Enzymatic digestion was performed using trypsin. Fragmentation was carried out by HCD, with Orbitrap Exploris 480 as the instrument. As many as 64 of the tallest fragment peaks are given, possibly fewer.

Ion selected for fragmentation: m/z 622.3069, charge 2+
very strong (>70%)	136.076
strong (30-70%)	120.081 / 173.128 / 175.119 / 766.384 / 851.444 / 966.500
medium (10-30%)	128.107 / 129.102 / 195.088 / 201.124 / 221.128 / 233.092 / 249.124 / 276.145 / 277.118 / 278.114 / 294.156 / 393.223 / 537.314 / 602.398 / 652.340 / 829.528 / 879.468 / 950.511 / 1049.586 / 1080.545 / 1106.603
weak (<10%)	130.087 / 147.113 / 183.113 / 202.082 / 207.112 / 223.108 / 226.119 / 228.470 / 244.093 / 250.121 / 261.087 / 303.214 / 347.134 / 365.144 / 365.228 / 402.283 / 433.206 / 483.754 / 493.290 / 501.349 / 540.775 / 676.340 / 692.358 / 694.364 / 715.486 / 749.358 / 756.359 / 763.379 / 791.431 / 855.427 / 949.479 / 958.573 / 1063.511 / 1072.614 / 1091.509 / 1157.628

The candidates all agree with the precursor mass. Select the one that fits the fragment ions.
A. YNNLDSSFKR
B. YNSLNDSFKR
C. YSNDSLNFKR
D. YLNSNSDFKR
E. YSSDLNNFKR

YNSLNDSFKR, listed as B. Compare the matched b and y ions: 8 for A, 12 for B, 6 for C, 6 for D and 4 for E.

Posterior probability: 0.99
Marked peaks:
  120.081 F immonium
  136.076 Y immonium
  173.128 internal SL-CO
  175.119 y1
  183.113 internal SL-H2O
  201.124 internal SL
  202.082 internal NS
  250.121 a2
  261.087 b2-NH3
  278.114 b2
  303.214 y2
  347.134 b3-H2O
  365.144 b3
  483.754 y8 2+
  537.314 y4
  540.775 y9 2+
  652.340 y5
  749.358 y6-NH3
  766.384 y6
  879.468 y7
  949.479 y8-NH3
  966.500 y8
  1063.511 y9-NH3
  1080.545 y9